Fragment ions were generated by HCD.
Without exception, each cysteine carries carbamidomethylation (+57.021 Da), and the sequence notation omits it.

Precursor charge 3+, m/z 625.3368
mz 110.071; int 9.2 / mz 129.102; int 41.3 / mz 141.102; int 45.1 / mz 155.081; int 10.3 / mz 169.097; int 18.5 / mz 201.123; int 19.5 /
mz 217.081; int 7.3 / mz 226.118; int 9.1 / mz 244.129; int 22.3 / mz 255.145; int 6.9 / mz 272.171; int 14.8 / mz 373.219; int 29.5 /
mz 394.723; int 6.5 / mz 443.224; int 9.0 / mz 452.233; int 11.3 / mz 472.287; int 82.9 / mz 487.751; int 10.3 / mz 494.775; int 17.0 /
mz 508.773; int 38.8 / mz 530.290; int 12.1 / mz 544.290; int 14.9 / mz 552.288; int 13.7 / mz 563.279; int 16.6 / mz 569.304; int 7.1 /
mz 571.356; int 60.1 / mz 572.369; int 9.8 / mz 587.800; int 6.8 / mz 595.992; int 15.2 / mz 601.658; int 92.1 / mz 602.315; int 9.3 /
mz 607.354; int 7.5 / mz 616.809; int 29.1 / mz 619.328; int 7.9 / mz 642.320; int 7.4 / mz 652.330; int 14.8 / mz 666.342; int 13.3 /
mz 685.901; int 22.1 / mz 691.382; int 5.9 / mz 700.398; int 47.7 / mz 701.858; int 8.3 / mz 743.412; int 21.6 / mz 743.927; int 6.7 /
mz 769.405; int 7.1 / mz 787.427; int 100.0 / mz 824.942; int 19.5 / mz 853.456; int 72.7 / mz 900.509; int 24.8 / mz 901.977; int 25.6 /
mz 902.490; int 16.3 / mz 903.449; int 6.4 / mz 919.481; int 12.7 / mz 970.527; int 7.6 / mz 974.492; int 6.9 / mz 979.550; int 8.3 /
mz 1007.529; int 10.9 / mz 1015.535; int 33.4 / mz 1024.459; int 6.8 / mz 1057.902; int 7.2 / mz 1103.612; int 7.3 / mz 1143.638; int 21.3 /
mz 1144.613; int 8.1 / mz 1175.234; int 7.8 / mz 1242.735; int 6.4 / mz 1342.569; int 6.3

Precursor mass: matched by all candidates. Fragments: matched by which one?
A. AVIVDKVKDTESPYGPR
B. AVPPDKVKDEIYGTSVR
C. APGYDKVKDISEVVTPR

Choice C, APGYDKVKDISEVVTPR. Ion matches (b and y): 2 for A, 1 for B and 22 for C.

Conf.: almost certain, 99%
Annotation: {"141.10": "a2", "155.08": "internal PG", "169.10": "b2", "201.12": "internal IS", "217.08": "internal SE", "226.12": "b3", "244.13": "internal DK", "255.15": "y2-NH3", "272.17": "y2", "373.22": "y3", "472.29": "y4", "487.75": "b9++", "544.29": "b10++", "569.30": "y15+++", "571.36": "y5", "587.80": "b11++", "601.66": "y16+++", "619.33": "parent-H2O+++", "652.33": "b12++", "685.90": "y12++", "700.40": "y6", "701.86": "b13++", "743.41": "y13++", "787.43": "y7", "824.94": "y14++", "853.46": "y15++", "900.51": "y8", "901.98": "y16++", "974.49": "b9", "1015.54": "y9", "1143.64": "y10"}